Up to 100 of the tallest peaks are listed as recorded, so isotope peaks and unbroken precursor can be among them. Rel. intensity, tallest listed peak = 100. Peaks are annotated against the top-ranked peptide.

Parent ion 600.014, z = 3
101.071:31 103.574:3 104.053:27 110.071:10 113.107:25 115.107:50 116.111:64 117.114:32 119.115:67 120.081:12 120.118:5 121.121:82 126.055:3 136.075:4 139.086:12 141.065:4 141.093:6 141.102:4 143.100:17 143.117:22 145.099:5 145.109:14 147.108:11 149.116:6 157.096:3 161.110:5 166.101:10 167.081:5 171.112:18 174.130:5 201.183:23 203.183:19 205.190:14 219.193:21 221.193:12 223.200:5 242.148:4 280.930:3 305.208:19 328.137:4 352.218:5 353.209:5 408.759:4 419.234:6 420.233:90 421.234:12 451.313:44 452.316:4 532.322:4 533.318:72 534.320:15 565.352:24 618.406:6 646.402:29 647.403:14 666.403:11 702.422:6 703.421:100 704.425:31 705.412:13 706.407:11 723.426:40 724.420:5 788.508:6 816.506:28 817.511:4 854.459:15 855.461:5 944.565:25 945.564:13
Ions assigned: 451.313: y1 +K[+304.2054], 565.352: y2 +N, 666.403: y3 +T, 723.426: y4 +G, 854.459: y5 +M, 420.233: b1 +[+304.2054]-N[+0.9840], 533.318: b2 +I, 646.402: b3 +I, 703.421: b4 +G, 816.506: b5 +L, 944.565: b6 +Q, 705.412: y4-H2O, 706.407: y4-NH3, 353.209: y4-H2O^2+, 618.406: a3, 788.508: a5, 143.117: IG-CO internal, 171.112: IG internal, 242.148: LQ internal, 101.071: immonium Q, 104.053: immonium M, 305.208: intact tag, 113.107: reporter ion, 115.107: reporter ion, 116.111: reporter ion, 117.114: reporter ion, 119.115: reporter ion, 120.118: reporter ion, 121.121: reporter ion, 421.234: b1 iso1, 452.316: y1 iso1, 534.320: b2 iso1, 647.403: b3 iso1, 704.425: b4 iso1, 817.511: b5 iso1, 855.461: y5 iso1, 945.564: b6 iso1
Top hit: [+304.2054]-N[+0.9840]IIGLQMGTNK[+304.2054] [secure, 99%]
Modifications: an iTRAQ 8-plex tag on the N-terminus, deamidation on N1 and an iTRAQ 8-plex tag on K11
Matched intensity: 80%
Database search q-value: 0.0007
Observed mass: 1797.020 Da
Residues the ladder does not order: none

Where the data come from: Proteins were proteolysed with trypsin. The mass spectrometer was Q Exactive.